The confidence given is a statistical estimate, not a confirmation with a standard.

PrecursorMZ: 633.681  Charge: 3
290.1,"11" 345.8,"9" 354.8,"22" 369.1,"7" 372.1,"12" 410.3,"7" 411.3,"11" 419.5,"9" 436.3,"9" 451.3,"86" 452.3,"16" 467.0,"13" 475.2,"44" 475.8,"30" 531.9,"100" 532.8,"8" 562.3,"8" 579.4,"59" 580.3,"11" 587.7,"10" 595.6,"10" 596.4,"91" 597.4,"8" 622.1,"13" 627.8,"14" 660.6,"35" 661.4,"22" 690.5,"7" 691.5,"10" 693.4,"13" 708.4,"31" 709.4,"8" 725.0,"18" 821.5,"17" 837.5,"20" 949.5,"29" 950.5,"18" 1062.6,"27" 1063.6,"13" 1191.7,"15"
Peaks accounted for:
y1+	451.3
y2+	579.4
y2++	290.1
y3+	708.4
y3++	354.8
y4+	837.5
y4++	419.5
b1+	436.3
b3+	693.4
b4+	821.5
b4++	411.3
b5+	949.5
b5++	475.2
b6+	1062.6
b6++	531.9
b7+	1191.7
b7++	596.4
b8++	660.6
b9++	725.0
y2-NH3+	562.3
y3-H2O+	690.5
y3-NH3+	691.5
y4-H2O++	410.3
p-H2O+++	627.8
y1+ isotope	452.3
y2+ isotope	580.3
y3+ isotope	709.4
b5+ isotope	950.5
b6+ isotope	1063.6
Potential peptides:
1. [TMTpro]-MEQQQLEEQK[TMTpro] | almost certain
Calculated monoisotopic mass: 1898.0065 Da; Protein match: Lymphoid-specific helicase (HELLS, Q9NRZ9); Residues: 86-95; Precursor neutral mass: 1898.021 Da; Residues whose order the peaks leave open: E2-Q3

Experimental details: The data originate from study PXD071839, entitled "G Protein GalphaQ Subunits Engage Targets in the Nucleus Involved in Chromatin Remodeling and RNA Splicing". The sample derives from Homo sapiens. Protease for the digest: trypsin. The mass spectrometer used was Orbitrap Fusion, with CID as the fragmentation method. Fragment m/z values are accurate only to about 0.5.